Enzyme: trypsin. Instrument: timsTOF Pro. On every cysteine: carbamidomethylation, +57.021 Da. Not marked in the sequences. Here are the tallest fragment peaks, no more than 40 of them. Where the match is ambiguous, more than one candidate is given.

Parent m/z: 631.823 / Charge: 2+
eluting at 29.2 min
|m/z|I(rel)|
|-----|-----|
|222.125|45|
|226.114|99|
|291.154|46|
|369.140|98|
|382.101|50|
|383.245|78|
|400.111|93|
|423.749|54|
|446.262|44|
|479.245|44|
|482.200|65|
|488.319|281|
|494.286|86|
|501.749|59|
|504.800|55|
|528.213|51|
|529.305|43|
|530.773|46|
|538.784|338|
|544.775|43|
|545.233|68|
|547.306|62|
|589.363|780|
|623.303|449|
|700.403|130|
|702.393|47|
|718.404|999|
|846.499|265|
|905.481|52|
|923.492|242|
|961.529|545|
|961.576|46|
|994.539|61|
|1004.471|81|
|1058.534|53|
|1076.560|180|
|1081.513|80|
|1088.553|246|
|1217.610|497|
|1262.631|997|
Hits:
- WDDKETTLVR - near certain, 99%
Formula: C55H87N15O19
Monoisotopic mass: 1261.6303 Da
Explained intensity: 69%
Order taken from the database: T7-V9
Interpreted peaks: 488.32 y4 | 589.36 y5 | 718.40 y6 | 846.50 y7 | 423.75 y7++ | 961.53 y8 | 1076.56 y9 | 538.78 y9++ | 545.23 b4 | 544.78 b9++ | 700.40 y6-H2O | 1058.53 y9-H2O | 528.21 b4-NH3 | 623.30 prec-NH3++ | 1262.63 prec